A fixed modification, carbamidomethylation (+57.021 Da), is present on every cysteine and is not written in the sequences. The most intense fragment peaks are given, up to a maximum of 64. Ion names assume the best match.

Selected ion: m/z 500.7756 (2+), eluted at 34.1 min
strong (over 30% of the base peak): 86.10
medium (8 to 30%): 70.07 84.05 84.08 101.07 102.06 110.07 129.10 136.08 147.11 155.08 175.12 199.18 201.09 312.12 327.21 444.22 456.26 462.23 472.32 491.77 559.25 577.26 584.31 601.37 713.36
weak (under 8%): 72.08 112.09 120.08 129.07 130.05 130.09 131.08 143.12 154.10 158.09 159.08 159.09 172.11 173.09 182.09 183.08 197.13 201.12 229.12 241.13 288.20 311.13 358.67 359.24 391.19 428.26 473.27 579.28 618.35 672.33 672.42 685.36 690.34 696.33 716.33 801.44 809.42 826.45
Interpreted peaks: y1 +R at 175.12; y2 +L at 288.20; y3 +A at 359.24; y4 +L at 472.32; y5 +E at 601.37; y7 +EA at 801.44; y1-NH3 at 158.09; b2-H2O at 182.09; b2-NH3 at 183.08; b3-H2O at 311.13; b3-NH3 at 312.12; a1 at 101.07; a2 at 172.11; parent-H2O++ at 491.77; int. AE-CO at 173.09; int. AE at 201.09; E-H2O immonium at 84.05; L/I immonium at 86.10; E immonium at 102.06; R-NH3 immonium at 112.09
Suggested sequence: QAEAELALR (confidence 99%)
Modified residues: none | Chemical formula: C42H73N13O15 | Calculated mass: 999.5349 Da | Bond coverage: 6 of 8 | Protein: Plectin (Plec, Q9QXS1) | Position in protein: 1657-1665 | Organism: Mus musculus

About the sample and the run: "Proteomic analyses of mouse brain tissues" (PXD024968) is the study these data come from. Sampled organism(s): Mus musculus. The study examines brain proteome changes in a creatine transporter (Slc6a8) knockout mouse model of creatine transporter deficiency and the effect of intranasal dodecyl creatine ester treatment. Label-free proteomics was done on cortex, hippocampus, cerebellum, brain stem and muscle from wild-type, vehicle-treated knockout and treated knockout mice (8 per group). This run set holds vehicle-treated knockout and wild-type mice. Digested with trypsin. The instrument in this experiment was Q Exactive HF; ions were fragmented by HCD.